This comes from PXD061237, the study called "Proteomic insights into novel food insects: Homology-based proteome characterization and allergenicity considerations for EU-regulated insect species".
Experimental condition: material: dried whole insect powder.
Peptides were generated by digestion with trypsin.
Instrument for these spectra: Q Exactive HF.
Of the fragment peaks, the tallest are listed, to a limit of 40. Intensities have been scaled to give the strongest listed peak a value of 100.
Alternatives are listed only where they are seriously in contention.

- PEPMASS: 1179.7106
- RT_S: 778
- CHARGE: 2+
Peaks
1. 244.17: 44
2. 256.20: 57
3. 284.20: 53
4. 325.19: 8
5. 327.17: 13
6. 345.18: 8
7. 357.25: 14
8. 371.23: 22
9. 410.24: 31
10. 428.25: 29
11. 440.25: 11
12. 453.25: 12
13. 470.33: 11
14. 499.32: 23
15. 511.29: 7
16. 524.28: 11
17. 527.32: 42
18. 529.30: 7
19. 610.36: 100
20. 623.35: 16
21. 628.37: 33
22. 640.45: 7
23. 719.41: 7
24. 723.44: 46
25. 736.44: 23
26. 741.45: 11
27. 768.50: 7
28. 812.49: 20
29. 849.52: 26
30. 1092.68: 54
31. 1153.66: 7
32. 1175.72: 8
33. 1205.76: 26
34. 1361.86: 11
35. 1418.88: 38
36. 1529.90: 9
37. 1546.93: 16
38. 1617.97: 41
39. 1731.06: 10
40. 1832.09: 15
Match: [Carbamidomethyl]-LLSGVTIAQGGVLPNIQAVLLPK, probability 0.75
Precursor neutral mass: 2357.407 Da
Ion assignments: y2 +PK 244.17, y3 +L 357.25, y4 +L 470.33, y7 +QAV 768.50, y10 +PNI 1092.68, y11 +L 1205.76, y13 +GV 1361.86, y14 +G 1418.88, y15 +Q 1546.93, y16 +A 1617.97, y17 +I 1731.06, y18 +T 1832.09, b2 +[Carbamidomethyl]-LL 284.20, b3 +S 371.23, b4 +G 428.25, b5 +V 527.32, b6 +T 628.37, b7 +I 741.45, b8 +A 812.49, b12 1153.66, y15-NH3 1529.90, b4-H2O 410.24, b6-H2O 610.36, b7-H2O 723.44, a2 256.20, a5 499.32, int. LPN 325.19, int. SGVT 345.18, int. PNIQ 453.25, int. PNIQA 524.28, int. PNIQAV 623.35